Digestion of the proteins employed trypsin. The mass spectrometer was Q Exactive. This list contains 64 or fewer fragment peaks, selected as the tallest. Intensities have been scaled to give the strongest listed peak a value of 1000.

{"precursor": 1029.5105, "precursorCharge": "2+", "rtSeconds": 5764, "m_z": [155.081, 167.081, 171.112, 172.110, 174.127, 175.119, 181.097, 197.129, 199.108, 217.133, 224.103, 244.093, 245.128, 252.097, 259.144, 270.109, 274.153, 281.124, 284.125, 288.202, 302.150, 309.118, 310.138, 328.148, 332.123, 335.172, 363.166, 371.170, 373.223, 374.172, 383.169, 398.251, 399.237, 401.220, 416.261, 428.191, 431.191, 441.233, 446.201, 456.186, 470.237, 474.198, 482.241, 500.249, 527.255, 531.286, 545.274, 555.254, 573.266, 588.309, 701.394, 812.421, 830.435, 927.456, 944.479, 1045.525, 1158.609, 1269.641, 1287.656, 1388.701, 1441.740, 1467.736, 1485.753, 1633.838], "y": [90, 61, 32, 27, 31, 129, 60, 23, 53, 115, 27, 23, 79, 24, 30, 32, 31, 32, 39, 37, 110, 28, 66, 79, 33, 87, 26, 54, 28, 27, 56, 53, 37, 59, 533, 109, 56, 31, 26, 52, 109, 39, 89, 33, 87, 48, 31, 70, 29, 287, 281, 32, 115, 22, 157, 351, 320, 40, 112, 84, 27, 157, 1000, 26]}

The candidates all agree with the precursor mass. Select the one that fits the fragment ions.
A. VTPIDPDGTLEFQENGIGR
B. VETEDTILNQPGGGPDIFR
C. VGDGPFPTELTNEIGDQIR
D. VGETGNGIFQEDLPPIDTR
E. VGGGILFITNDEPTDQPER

C.

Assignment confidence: almost certain
Peaks accounted for:
155.081	GP internal
171.112	IG internal
175.119	y1
181.097	PT-H2O internal
199.108	PT internal
217.133	PF-CO internal
244.093	NE internal
245.128	PF internal
270.109	DGP internal
288.202	y2
302.150	GPF internal
310.138	PTE-H2O internal
328.148	PTE internal
398.251	y3-H2O
399.237	y3-NH3
416.261	y3
441.233	PTEL internal
531.286	y4
545.274	a6
555.254	b6-H2O
573.266	b6
588.309	y5
701.394	y6
812.421	y7-H2O
830.435	y7
927.456	y8-NH3
944.479	y8
1045.525	y9
1158.609	y10
1269.641	y11-H2O
1287.656	y11
1388.701	y12
1467.736	y13-H2O
1485.753	y13